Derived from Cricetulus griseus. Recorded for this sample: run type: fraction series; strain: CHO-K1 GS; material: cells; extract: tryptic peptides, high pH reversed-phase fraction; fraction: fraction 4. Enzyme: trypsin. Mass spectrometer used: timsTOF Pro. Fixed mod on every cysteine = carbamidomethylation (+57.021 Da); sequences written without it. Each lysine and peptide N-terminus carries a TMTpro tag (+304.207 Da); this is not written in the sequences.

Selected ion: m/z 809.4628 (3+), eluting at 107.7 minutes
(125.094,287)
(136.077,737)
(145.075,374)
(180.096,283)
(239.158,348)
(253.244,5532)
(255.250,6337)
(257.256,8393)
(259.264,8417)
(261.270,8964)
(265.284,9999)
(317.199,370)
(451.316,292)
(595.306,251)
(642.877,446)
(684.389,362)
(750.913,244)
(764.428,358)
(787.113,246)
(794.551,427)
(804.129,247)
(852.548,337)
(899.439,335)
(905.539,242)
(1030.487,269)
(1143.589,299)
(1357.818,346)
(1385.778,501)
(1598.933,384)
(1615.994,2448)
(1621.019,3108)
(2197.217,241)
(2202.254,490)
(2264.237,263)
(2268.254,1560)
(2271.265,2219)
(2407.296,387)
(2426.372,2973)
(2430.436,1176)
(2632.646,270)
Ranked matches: {"DYTSGAMLTGELKK": "90%"}
Elemental formula: C89[13C]21H183N19[15N]6O32S | Calculated mass: 2425.3708 Da | Error: -1.8 ppm | Share of listed intensity explained: 7% | Bonds covered: 4 of 13 | Source protein: Tryptophan--tRNA ligase, cytoplasmic (Wars1, A0A8C2MNR7) | Species: Cricetulus griseus | Measured neutral mass: 2425.367 Da | Order taken from the database: D1-A6, T9-K13
Annotation: 136.077 = imm. Y | 451.316 = y1 | 899.439 = b6 | 1030.487 = b7 | 1143.589 = b8 | 2426.372 = prec